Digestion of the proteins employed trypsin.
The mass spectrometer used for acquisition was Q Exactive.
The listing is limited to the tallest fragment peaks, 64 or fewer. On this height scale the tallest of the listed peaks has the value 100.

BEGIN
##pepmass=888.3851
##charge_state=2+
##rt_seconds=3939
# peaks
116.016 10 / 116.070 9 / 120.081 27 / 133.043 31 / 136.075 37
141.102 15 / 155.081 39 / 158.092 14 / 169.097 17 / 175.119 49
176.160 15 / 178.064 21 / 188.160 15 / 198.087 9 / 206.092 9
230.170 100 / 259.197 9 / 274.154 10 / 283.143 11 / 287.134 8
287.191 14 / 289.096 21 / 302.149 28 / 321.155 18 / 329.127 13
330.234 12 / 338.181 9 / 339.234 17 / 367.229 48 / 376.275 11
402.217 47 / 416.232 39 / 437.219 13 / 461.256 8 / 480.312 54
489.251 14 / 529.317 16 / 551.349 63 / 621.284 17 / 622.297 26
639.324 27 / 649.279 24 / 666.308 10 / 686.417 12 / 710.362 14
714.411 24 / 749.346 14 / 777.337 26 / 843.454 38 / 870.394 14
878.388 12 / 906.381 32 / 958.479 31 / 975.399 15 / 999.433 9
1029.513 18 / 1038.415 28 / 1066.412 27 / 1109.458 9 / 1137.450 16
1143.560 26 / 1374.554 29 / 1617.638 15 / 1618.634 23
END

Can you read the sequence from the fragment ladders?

For precursor m/z 888.3851 and charge 2+: neutral mass 1774.756 Da.

y series read C-terminus first; origin at water plus a proton (19.018):
y1 175.119: +156.101 = R
y2 338.181: +163.062 = Y
y? 639.324: +301.143 = unidentified residues
y? 710.362: +71.038 = A
y? 870.394: +160.032 = C(+57.02)
y? 999.433: +129.039 = E
y? 1374.554: +375.121 = unidentified residues
Step from the final y ion to the whole peptide (MH+): 401.21 = maybe D + G, after taking off the terminal +229.16; order not shown

From a start of one proton (1.007), the b ions read from the N-terminal end:
b1 287.191: +286.184 = G with the terminal +229.16
b2 402.217: +115.026 = D
b3 489.251: +87.034 = S
b4 649.279: +160.028 = C(+57.02)
b5 777.337: +128.058 = Q
b6 906.381: +129.044 = E
b7 1066.412: +160.031 = C(+57.02)
b8 1137.450: +71.038 = A

That gives [TMT6plex]-GDSC[Carbamidomethyl]QEC[Carbamidomethyl]A[301.143 Da]YR; these steps do not settle the rest.

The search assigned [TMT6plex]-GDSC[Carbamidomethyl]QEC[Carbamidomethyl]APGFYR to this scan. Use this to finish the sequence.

PGF accounts for the 301.143 gap (calc. 301.143).
The whole peptide comes to 1774.761 Da, against 1774.756 measured.

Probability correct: 99%
Ion assignments: 230.170: whole tag, 175.119: y1, 402.217: b2, 136.075: Imm-Y, 906.381: b6, 133.043: Imm-C(cam), 1374.554: y11, 302.149: PGF internal, 1038.415: a7, 639.324: y5, 1066.412: b7, 120.081: Imm-F, 622.297: y5-NH3, 777.337: b5, 649.279: b4, 321.155: y2-NH3, 621.284: a4, 1137.450: b8, 489.251: b3, 749.346: a5, 870.394: y7, 710.362: y6, 287.191: b1, 158.092: y1-NH3, 329.127: C[Carbamidomethyl]AP internal, 878.388: a6, 1109.458: a8, 259.197: a1, 338.181: y2, 999.433: y8, 461.256: a3